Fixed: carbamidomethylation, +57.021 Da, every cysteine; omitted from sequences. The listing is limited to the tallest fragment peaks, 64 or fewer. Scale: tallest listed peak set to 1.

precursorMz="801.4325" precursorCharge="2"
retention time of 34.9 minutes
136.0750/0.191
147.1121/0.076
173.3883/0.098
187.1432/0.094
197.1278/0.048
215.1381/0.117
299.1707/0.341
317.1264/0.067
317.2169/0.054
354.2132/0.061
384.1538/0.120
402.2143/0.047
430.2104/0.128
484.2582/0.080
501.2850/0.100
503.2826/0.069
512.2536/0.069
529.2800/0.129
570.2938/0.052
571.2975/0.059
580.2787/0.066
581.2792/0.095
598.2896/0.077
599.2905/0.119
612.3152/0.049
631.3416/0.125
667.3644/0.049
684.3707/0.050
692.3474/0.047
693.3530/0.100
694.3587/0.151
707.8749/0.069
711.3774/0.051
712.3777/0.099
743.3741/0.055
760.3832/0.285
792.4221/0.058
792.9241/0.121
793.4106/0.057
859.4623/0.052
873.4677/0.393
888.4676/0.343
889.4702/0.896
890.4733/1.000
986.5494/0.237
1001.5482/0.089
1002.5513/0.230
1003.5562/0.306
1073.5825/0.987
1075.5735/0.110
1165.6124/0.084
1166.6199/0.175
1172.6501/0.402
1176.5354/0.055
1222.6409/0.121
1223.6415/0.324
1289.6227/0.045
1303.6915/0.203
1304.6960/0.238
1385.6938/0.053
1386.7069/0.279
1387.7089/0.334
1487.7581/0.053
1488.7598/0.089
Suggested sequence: LGQMVSLLEQGQ[Deamidated]AVK
Conf.: very likely
Calculated mass: 1600.8494 Da
Matched intensity: 40%
From protein: Arginine--tRNA ligase (argS, A0A0D8FYN6)
Residues: 351-365
Taxon: Ferrimicrobium acidiphilum
Neutral mass: 1600.850 Da
Order not fixed by the main ion series: G2-Q3, G11-Q12, A13-V14
What each peak is: [(147.1121, "y(1)"), (317.2169, "y(3)"), (503.2826, "y(5)"), (631.3416, "y(6)"), (760.3832, "y(7)"), (873.4677, "y(8)"), (986.5494, "y(9)"), (1073.5825, "y(10)"), (1172.6501, "y(11)"), (1303.6915, "y(12)"), (1488.7598, "y(14)"), (299.1707, "b(3)"), (430.2104, "b(4)"), (529.2800, "b(5)"), (512.2536, "b(5)-NH3"), (599.2905, "b(6)-NH3"), (402.2143, "a(4)"), (501.2850, "a(5)"), (792.4221, "prec-H2O^2"), (792.9241, "prec-NH3^2"), (317.1264, "internal GQM"), (1304.6960, "y(12) 13C")]

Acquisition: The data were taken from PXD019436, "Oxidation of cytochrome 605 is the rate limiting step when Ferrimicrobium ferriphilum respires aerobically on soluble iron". The sample under study is from Ferrimicrobium acidiphilum DSM 19497. Recorded for this sample: run type: fraction series; strain: DSM 19497; material: cells; fraction: basic reverse phase fraction 11. Digestion of the proteins employed trypsin. The measurements used Orbitrap Fusion as the mass spectrometer and HCD for fragmentation.